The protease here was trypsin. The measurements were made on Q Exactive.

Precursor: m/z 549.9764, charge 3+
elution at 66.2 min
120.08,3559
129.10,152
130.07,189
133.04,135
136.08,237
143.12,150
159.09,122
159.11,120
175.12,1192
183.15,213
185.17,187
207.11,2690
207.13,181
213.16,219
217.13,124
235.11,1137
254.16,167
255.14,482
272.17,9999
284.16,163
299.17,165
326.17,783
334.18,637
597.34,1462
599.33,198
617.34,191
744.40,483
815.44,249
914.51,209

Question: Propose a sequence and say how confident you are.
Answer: SFVLTSVVAFPIDPR [99%]

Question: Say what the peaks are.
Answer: [(120.08, "imm F"), (175.12, "y1"), (185.17, "int(VL-CO)"), (207.11, "a2"), (213.16, "int(VL)"), (235.11, "b2"), (254.16, "y2-H2O"), (255.14, "y2-NH3"), (272.17, "y2"), (299.17, "y5^2"), (326.17, "int(PID)"), (334.18, "b3"), (597.34, "y5"), (617.34, "b6-H2O"), (744.40, "y6"), (815.44, "y7"), (914.51, "y8")]

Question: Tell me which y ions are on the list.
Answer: y1, y2, y5, y6, y7 and y8.

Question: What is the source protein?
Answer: Suppressor of tumorigenicity 14 protein homolog (St14, P56677), residues 190 to 204.

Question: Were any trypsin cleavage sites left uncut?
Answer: Zero missed sites.

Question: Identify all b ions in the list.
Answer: b2 and b3.